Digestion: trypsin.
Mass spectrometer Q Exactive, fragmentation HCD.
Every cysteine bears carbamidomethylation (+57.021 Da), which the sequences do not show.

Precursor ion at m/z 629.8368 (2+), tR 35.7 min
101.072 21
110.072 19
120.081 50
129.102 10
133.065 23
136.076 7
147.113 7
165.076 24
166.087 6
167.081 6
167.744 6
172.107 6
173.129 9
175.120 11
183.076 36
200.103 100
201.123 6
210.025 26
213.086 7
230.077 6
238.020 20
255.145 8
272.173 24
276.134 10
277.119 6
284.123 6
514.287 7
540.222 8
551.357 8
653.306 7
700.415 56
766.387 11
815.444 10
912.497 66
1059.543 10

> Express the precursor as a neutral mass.
That works out to 1257.659 Da: (m/z − 1.00728) × 2.

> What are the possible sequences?
1. AQFPDAPFIPR - 0.99

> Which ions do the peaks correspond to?
ion	m/z
b2	200.103
y8	912.497
y6	700.415
immonium F	120.081
b2-NH3	183.076
y2	272.173
immonium Q	101.072
y1	175.120
y7	815.444
int(QF)	276.134
y2-NH3	255.145
int(PD)	213.086
int(PDA)	284.123
a2	172.107

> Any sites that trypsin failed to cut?
Zero.